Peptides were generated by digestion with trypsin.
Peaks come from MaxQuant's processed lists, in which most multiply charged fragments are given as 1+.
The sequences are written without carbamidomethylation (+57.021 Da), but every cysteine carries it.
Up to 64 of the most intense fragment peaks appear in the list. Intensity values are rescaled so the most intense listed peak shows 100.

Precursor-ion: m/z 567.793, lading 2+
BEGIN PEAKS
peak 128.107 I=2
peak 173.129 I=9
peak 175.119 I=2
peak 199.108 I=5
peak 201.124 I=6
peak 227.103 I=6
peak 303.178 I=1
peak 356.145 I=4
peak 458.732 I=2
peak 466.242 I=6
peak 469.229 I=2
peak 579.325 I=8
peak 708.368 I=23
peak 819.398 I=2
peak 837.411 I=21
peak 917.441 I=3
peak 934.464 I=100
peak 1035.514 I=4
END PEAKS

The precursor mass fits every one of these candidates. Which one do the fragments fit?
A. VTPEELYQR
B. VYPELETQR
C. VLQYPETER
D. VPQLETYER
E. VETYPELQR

VTPEELYQR (A). b and y ions matched in the spectrum: 9 for A, 3 for B, 2 for C, 2 for D and 3 for E.

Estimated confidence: high, 99%
Ion assignments: a2 (173.129) | y1 (175.119) | internal TP (199.108) | b2 (201.124) | internal PE (227.103) | y2 (303.178) | internal PEE (356.145) | y7-H2O++ (458.732) | y3 (466.242) | internal PEEL (469.229) | y4 (579.325) | y5 (708.368) | y6-H2O (819.398) | y6 (837.411) | y7-NH3 (917.441) | y7 (934.464) | y8 (1035.514)